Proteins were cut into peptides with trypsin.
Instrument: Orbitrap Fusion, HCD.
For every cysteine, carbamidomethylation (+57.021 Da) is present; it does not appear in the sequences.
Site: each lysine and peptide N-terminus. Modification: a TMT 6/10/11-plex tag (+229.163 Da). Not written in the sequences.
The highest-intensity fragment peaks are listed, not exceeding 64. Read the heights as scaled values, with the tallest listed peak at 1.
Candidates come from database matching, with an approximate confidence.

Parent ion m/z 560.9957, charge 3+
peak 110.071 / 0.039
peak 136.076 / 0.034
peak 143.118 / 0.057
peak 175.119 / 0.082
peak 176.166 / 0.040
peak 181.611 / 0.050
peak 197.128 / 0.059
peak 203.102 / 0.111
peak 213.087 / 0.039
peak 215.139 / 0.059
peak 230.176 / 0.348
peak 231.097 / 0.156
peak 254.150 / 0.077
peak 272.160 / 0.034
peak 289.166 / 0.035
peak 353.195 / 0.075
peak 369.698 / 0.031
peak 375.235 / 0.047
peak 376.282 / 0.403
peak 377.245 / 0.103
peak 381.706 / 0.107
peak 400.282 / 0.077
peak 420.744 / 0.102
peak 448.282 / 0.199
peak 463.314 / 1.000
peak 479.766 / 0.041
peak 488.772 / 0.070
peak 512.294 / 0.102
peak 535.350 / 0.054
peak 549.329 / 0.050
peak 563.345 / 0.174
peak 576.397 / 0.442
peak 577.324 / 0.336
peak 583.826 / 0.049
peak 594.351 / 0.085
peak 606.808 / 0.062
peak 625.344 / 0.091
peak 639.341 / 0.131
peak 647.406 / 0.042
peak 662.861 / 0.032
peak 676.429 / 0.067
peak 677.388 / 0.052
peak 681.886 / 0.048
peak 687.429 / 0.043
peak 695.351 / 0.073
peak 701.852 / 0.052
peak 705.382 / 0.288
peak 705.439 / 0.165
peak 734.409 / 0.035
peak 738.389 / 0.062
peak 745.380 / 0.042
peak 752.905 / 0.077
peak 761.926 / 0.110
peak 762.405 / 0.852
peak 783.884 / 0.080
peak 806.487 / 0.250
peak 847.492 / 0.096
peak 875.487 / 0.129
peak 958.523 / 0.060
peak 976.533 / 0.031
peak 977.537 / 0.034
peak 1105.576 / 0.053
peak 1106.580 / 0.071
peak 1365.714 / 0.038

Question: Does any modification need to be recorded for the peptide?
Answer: No, none to report.

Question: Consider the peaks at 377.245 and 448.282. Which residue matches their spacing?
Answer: Difference 71.037, in line with alanine (A) (residue mass 71.037).

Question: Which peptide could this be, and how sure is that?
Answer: FAEQGITELSK
Probability: 99%

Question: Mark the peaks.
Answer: 197.13 internal-IT-H2O; 203.10 internal-TE-CO; 213.09 internal-TE-H2O; 215.14 internal-IT; 231.10 internal-TE; 254.15 internal-GIT-H2O; 272.16 internal-GIT; 376.28 y1; 377.25 b1; 448.28 b2; 463.31 y2; 549.33 a3; 576.40 y3; 577.32 b3; 677.39 a4; 687.43 y4-H2O; 705.38 b4; 705.44 y4; 734.41 a5; 745.38 b5-NH3; 762.41 b5; 806.49 y5; 847.49 a6; 875.49 b6; 958.52 b7-H2O; 976.53 b7; 977.54 b7 M+1; 1105.58 b8; 1106.58 b8 M+1